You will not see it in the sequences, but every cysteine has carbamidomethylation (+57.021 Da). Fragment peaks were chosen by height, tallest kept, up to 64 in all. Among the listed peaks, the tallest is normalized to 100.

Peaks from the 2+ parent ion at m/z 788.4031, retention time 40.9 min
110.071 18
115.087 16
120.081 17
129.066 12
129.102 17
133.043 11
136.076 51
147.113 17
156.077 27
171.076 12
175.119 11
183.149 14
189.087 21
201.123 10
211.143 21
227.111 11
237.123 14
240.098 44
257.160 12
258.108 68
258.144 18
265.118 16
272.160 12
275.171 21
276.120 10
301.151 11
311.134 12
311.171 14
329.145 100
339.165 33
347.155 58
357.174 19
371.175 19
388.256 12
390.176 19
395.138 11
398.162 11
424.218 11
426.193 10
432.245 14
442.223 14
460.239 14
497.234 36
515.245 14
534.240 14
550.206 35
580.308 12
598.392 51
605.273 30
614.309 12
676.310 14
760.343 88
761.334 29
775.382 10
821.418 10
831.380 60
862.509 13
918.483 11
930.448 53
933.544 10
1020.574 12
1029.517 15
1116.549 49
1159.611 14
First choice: STSAISVVAPICYAH
Estimated probability: 0.90
Other possibilities: none
Share of listed intensity explained: 59%
Backbone bonds with an ion: 12 of 14
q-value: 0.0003
Termini: one end was not made by the enzyme
Order not shown by the fragments: S1-T2, P10-I11
Peak annotations: 110.071 = imm(H), 133.043 = imm(C(cam)), 136.076 = imm(Y), 156.077 = y1, 171.076 = b2-H2O, 183.149 = internal-PI-CO, 189.087 = b2, 201.123 = internal-IS, 211.143 = internal-PI, 227.111 = y2, 258.108 = b3-H2O, 272.160 = internal-SAI, 276.120 = b3, 329.145 = b4-H2O, 347.155 = b4, 371.175 = internal-PIC, 390.176 = y3, 395.138 = internal-CYA, 432.245 = a5, 460.239 = b5, 534.240 = internal-PICY, 550.206 = y4, 605.273 = internal-PICYA, 760.343 = y6, 831.380 = y7, 930.448 = y8, 1029.517 = y9, 1116.549 = y10

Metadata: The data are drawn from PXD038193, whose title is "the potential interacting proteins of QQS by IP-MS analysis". This sample is of Arabidopsis thaliana origin. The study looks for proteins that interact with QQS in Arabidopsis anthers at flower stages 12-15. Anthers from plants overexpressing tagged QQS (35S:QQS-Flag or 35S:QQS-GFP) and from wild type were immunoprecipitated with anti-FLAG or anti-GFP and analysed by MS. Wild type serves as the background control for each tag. Experimental condition: material: anthers; time: flower stage 12-15; genotype: wild type; extract: anti-FLAG immunoprecipitation. Proteins were digested with trypsin. Instrument and fragmentation method: LTQ, HCD.